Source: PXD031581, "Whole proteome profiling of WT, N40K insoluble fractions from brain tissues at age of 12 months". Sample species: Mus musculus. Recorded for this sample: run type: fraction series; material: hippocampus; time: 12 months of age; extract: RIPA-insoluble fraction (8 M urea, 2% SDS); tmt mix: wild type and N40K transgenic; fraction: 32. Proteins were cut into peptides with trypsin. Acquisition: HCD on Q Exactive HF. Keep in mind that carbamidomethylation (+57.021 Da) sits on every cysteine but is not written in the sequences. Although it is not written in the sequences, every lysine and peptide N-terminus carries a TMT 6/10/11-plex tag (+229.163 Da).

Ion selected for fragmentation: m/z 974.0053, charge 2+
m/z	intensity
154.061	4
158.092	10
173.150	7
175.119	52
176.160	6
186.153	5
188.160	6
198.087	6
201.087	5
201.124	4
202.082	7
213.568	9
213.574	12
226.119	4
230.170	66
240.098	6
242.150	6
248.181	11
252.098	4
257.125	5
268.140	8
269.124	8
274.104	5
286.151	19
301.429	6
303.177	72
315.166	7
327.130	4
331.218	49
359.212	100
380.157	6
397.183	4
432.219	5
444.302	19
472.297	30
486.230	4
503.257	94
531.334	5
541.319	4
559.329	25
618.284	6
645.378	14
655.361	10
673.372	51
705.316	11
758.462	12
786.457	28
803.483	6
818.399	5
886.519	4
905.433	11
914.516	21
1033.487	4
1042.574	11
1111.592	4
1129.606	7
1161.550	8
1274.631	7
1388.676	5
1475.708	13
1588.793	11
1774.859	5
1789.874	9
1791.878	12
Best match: Q(deam)ISNLQQSISDAEQR (very strong)
Modifications: deamidation on Q1
Molecular formula: C77[13C]4H136N23[15N]O31
Monoisotopic mass: 1945.9908 Da
Precursor error: +2.7 ppm
Bonds covered: 14 of 14
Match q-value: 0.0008
Residues whose order the peaks leave open: none
Peak annotations: b1 359.212, y4 503.257, y2 303.177, whole tag 230.170, y1 175.119, b4 673.372, a1 331.218, b2 472.297, b5 786.457, b3 559.329, b6 914.516, a2 444.302, y2-NH3 286.151, a4 645.378, y13 1475.708, a5 758.462, y14 1588.793, b7 1042.574, y8 905.433, y6 705.316, y1-NH3 158.092, b4-H2O 655.361, y10 1161.550, ISN internal 315.166, b8 1129.606, SN internal 202.082, y11 1274.631, y5 618.284, LQ internal 242.150, y7 818.399, QQ internal 257.125, SDA internal 274.104, y12 1388.676, AE internal 201.087, y3 432.219, a3 531.334, a6 886.519, y4-NH3 486.230, IS internal 201.124, y9 1033.487, b3-H2O 541.319, b8-H2O 1111.592